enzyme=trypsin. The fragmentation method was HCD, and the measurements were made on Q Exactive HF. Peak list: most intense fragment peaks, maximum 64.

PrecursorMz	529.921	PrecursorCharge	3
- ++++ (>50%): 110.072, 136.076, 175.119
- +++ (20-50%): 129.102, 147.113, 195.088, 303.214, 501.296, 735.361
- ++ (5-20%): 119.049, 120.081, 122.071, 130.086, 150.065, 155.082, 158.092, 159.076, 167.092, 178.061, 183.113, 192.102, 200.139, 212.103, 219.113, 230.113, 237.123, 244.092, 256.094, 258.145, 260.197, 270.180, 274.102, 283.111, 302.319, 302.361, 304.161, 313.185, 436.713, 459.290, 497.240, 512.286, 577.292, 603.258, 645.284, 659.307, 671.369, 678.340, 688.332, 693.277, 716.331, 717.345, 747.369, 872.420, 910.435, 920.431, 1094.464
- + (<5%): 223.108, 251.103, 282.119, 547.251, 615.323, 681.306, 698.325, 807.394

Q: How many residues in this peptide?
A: Length: 15 residues.

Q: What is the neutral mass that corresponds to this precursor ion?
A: M = (m/z − 1.00728) × 3 = 1586.741 Da.

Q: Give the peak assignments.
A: 175.119 y1 | 304.161 y2 | 577.292 y5 | 678.340 y6 | 735.361 y7 | 872.420 y8 | 436.713 y8²⁺ | 195.088 b2 | 282.119 b3 | 716.331 b7 | 158.092 y1-NH3 | 237.123 y4-NH3²⁺ | 717.345 y7-H2O | 688.332 y13-H2O²⁺ | 698.325 b7-H2O | 167.092 a2 | 159.076 SA internal | 223.108 SY-CO internal | 251.103 SY internal | 110.072 immonium H | 136.076 immonium Y

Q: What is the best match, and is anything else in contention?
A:
  GHSASYLHGTSSVER | high

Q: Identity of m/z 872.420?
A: For m/z 872.420, the assignment is y8: the last 8 residues (HGTSSVER), charge 1+.

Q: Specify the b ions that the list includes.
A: b2, b3 and b7.

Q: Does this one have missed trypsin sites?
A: None present.